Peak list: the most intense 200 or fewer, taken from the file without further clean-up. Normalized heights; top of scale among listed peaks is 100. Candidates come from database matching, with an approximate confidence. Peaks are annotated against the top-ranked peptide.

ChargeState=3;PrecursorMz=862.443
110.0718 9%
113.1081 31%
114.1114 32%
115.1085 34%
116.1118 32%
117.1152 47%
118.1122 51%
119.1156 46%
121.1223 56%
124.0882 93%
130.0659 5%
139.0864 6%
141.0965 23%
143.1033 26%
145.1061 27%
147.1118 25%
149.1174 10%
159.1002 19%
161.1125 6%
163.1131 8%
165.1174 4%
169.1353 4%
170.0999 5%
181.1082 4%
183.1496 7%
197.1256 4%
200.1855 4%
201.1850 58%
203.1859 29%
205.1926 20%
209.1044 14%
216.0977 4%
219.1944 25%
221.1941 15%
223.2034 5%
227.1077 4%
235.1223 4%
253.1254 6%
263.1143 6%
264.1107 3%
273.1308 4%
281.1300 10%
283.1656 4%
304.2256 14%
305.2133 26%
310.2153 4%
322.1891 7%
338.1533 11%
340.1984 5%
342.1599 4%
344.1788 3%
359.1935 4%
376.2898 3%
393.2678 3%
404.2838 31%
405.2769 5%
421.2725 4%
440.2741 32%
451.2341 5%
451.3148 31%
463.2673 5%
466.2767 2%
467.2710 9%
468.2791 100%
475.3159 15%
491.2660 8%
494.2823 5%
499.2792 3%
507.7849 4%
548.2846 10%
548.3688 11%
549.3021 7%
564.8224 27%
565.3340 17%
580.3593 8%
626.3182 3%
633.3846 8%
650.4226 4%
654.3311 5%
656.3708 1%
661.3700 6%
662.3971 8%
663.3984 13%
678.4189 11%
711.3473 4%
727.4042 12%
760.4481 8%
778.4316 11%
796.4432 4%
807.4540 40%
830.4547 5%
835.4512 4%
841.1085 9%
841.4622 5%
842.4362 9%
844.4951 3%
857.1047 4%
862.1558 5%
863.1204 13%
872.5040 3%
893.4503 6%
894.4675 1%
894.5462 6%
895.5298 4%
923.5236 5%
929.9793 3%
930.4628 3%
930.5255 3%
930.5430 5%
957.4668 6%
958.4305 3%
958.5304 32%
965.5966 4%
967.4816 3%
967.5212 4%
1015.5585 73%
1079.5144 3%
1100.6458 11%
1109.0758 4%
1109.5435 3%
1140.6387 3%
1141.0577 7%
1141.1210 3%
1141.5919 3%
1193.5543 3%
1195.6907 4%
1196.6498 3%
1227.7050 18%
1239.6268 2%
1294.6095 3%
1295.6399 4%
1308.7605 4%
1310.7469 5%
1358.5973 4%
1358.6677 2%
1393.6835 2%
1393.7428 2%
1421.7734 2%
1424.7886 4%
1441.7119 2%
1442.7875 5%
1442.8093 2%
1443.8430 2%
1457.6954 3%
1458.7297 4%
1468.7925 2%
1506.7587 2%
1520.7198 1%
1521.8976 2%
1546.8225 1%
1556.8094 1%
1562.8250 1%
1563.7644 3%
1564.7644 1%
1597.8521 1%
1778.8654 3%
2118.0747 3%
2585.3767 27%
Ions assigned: y1 451.3148; y2 580.3593; y3 727.4042; y4 842.4362; y5 957.4668; y8 1358.5973; y12 1778.8654; y15 2118.0747; b1 468.2791; b2 565.3340; b3 678.4189; b4 807.4540; b8 1227.7050; b10 1442.7875; b13 2+ 929.9793; y3-CH4SO 663.3984; y4-CH4SO 778.4316; y5-CH4SO 893.4503; b9-H2O 1310.7469; b10-H2O 1424.7886; a1 440.2741; a3 650.4226; precursor-CH4SO 3+ 841.1085; immonium H 110.0718; cleaved tag 305.2133; reporter ion 113.1081; reporter ion 114.1114; reporter ion 115.1085; reporter ion 116.1118; reporter ion 117.1152; reporter ion 118.1122; reporter ion 119.1156; reporter ion 121.1223
Proposed sequence: (+304.21)-YPIEHGIITNWDDM(+15.99)EK(+304.21) (high)
Modifications: an iTRAQ 8-plex tag on the N-terminus, oxidation on M14 and an iTRAQ 8-plex tag on K16
Molecular formula: C102[13C]14H177N27[15N]2O35S
Monoisotopic mass: 2584.3093 Da
Explained intensity: 40%
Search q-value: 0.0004
Precursor neutral mass: 2584.307 Da
Stretches of unproven order: H5-I8, T9-N10

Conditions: Material from Homo sapiens was analysed. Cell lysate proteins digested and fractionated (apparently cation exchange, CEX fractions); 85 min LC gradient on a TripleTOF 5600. Sample conditions: strain: Calu-3; material: cells. Protease: trypsin. Acquisition instrument: TripleTOF 5600.